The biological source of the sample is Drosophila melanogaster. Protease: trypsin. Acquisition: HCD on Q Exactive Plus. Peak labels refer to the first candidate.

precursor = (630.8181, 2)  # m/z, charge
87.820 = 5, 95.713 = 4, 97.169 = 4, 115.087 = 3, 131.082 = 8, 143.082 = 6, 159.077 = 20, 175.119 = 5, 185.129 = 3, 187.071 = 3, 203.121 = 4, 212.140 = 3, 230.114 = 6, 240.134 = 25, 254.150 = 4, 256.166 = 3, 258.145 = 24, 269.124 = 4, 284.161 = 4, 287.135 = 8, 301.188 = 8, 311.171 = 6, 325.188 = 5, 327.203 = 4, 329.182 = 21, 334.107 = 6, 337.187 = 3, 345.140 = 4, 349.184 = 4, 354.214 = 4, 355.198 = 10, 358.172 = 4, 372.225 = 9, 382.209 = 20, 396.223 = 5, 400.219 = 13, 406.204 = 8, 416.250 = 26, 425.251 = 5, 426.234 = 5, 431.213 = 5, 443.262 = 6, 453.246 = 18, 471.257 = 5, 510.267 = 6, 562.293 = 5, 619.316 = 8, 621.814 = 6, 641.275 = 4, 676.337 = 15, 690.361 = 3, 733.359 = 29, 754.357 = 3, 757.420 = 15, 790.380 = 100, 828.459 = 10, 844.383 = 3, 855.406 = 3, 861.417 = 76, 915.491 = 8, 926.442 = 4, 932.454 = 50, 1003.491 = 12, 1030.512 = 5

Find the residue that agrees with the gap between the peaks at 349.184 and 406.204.
The spacing of 57.020 matches glycine (G), whose residue mass is 57.021.

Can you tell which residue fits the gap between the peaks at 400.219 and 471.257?
The gap is 71.038, which matches alanine (A), residue mass 71.037.

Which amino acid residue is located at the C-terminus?
R (arginine).

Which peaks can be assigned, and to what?
175.119 (y1), 349.184 (y3), 406.204 (y4), 562.293 (y6), 619.316 (y7), 676.337 (y8), 733.359 (y9), 790.380 (y10), 861.417 (y11), 431.213 (y11++), 932.454 (y12), 1003.491 (y13), 258.145 (b3), 329.182 (b4), 400.219 (b5), 471.257 (b6), 844.383 (y11-NH3), 240.134 (b3-H2O), 311.171 (b4-H2O), 382.209 (b5-H2O), 453.246 (b6-H2O), 510.267 (b7-H2O), 301.188 (a4), 372.225 (a5), 443.262 (a6), 621.814 (precursor-H2O++), 115.087 (internal-AA-CO), 143.082 (internal-AA), 185.129 (internal-LA), 256.166 (internal-LAA), 327.203 (internal-LAAA)

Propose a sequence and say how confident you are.
GSLAAAGGGGGVGSSR
Assignment confidence: 99%